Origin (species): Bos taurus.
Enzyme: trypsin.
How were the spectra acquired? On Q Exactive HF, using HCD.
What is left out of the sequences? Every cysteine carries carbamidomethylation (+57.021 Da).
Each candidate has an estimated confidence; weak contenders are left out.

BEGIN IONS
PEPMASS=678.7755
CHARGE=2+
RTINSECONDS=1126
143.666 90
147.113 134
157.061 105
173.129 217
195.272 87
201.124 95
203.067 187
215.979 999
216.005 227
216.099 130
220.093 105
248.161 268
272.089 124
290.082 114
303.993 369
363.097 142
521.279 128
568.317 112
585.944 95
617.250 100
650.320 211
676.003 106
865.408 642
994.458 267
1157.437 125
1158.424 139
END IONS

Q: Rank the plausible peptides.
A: SDCESQECITK
Confidence: 0.99
Lower-ranked matches: n/a

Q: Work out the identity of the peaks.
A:
| m/z | ion |
|---|---|
| 147.113 | y1 |
| 203.067 | b2 |
| 248.161 | y2 |
| 363.097 | b3 |
| 521.279 | y4 |
| 650.320 | y5 |
| 865.408 | y7 |
| 994.458 | y8 |

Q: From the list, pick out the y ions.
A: y1, y2, y4, y5, y7 and y8.

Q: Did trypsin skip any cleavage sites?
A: Zero.